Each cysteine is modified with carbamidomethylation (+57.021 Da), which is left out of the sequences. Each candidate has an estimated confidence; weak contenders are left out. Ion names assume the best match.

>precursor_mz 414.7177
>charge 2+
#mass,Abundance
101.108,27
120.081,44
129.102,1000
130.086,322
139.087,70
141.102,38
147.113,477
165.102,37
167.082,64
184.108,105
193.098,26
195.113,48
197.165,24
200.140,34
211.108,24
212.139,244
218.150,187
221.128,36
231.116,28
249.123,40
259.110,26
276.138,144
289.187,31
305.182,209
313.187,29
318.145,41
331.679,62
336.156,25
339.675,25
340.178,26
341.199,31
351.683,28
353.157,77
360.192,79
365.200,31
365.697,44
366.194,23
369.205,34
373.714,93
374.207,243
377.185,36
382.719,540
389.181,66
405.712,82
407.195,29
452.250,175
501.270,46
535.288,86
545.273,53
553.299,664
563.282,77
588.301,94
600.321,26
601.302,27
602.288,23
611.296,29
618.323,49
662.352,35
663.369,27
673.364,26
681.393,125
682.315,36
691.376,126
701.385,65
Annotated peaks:
147.113,y_1
218.150,y_2
305.182,y_3
452.250,y_4
553.299,y_5
681.393,y_6
341.199,y_6 2+
276.138,b_2
377.185,b_3
129.102,y_1-H2O
130.086,y_1-NH3
200.140,y_2-H2O
535.288,y_5-H2O
212.139,b_2-CH4SO
259.110,b_2-NH3
313.187,b_3-CH4SO
618.323,b_6-CH4SO
382.719,precursor-CH4SO 2+
405.712,precursor-H2O 2+
318.145,internal TFS-H2O
336.156,internal TFS
407.195,internal TFSA
101.108,immonium K
120.081,immonium F
Match: M(ox)KTFSAK
Conf.: very strong
Formula: C36H61N9O11S
Precursor mass error: -0.3 ppm
Backbone bonds with an ion: 6 of 6
Order taken from the database: none

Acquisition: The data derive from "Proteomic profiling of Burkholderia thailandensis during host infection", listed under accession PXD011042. The study's record names Homo sapiens and Burkholderia thailandensis. The study applies BONCAT labelling (azidonorleucine incorporated through an engineered methionyl-tRNA synthetase, then biotin click chemistry and streptavidin enrichment) to Burkholderia thailandensis. It profiles the bacterial proteome during infection of A549 human lung epithelial cells and compares it with bacterial monoculture in LB. Input lysates and enriched eluates were analysed, with three biological replicates per condition for the quantitative comparison. Sample conditions: extract: total lysate (input); fraction: gel band 9. Proteins were subjected to digestion with trypsin. Instrument | Q Exactive.